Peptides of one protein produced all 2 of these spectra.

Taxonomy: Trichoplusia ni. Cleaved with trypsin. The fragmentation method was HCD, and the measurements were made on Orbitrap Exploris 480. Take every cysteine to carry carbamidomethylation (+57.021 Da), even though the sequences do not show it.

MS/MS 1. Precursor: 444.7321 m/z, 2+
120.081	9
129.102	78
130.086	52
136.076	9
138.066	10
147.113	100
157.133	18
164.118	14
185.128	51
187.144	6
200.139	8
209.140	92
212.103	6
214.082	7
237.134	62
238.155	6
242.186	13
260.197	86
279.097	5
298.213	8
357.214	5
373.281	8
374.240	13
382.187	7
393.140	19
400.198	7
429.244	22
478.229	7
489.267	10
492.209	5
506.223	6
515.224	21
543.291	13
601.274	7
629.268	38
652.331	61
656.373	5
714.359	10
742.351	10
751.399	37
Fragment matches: 147.113 is y1, 209.140 is a2, 260.197 is y2, 129.102 is y1-18, 237.134 is b2, 652.331 is y5, 130.086 is y1-17, 629.268 is b5, 751.399 is y6, 515.224 is b4, 393.140 is int(YDN), 374.240 is y3, 242.186 is y2-18, 742.351 is b6, 714.359 is a6, 489.267 is y4, 136.076 is immonium Y, 400.198 is b3, 601.274 is a5, 382.187 is b3-18, 506.223 is int(YDNL), 492.209 is int(VYDN), 279.097 is int(YD), 357.214 is y3-17
Call: HVYDNLK
Confidence: confident, 99%

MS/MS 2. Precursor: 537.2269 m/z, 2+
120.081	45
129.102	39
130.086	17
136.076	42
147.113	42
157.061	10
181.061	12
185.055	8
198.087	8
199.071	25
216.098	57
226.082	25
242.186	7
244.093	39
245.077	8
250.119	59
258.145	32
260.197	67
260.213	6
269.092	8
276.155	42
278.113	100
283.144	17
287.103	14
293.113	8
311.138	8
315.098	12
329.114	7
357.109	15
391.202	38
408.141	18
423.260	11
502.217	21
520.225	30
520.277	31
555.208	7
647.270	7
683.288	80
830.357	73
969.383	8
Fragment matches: 683.288 is y5, 830.357 is y6, 216.098 is a2, 120.081 is immonium F, 136.076 is immonium Y, 276.155 is y2, 147.113 is y1, 244.093 is b2, 129.102 is y1-18, 258.145 is y2-18, 520.225 is y4, 226.082 is b2-18, 502.217 is y4-18, 408.141 is int(YED), 283.144 is int(FY-28), 130.086 is y1-17, 311.138 is int(FY), 245.077 is int(ED), 293.113 is int(YE), 555.208 is int(FYED)
Call: NEFYEDEK
Confidence: confident, 99%

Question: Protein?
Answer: Histone deacetylase (LOC113503209, A0A7E5WJI4).

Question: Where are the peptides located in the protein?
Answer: HVYDNLK (361-367), NEFYEDEK (414-421).

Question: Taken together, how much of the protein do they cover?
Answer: 15/434 residues (3%).